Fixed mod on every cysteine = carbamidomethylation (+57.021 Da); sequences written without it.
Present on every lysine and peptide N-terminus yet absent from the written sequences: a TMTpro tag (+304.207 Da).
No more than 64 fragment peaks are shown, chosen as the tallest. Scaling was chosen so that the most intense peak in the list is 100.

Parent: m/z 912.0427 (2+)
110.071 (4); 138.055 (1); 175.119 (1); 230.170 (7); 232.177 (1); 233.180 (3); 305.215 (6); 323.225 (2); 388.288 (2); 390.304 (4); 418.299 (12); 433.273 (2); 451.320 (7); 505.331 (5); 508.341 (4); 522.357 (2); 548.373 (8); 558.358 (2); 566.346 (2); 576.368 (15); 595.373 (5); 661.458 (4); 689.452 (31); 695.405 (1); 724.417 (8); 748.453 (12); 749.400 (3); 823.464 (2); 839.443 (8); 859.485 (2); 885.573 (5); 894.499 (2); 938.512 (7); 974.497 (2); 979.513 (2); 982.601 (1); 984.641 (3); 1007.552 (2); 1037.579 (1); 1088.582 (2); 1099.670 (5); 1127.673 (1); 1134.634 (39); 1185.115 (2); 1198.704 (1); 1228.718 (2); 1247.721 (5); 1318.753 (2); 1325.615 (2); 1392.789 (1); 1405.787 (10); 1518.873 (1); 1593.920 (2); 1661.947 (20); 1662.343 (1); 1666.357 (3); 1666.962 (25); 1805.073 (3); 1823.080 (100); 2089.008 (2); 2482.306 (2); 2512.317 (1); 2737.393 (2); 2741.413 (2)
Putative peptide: ISALPVVDESGK
Est. probability: 0.99
Elemental formula: C69[13C]14H141N15[15N]4O25
Theoretical neutral mass: 1822.0697 Da
Mass error: +0.6 ppm
Explained intensity: 70%
Bond coverage: 11 of 11
Protein: Protein kinase AMP-activated non-catalytic subunit gamma 2 (Prkag2, A0A140UHX4)
Protein positions: 455-466
Taxon: Rattus norvegicus
Observed mass: 1822.071 Da
Marked peaks:
intact tag 305.22
a1 390.30
b1 418.30
y1 451.32
b2 505.33
y2 508.34
a3 548.37
b3-H2O 558.36
b3 576.37
y3 595.37
a4 661.46
b4 689.45
y4 724.42
y5 839.44
b6 885.57
y6 938.51
b7 984.64
y7 1037.58
b8 1099.67
y8 1134.63
b9 1228.72
y9 1247.72
y10 1318.75
y11 1405.79
prec 1823.08

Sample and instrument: Sample from Rattus norvegicus. Recorded for this sample: material: hippocampus; time: young adult (8 weeks old at start); tmt mix: ethanol gavage and water gavage rats; fraction: 5. Protein cleavage by trypsin. What were the spectra measured on? Q Exactive HF.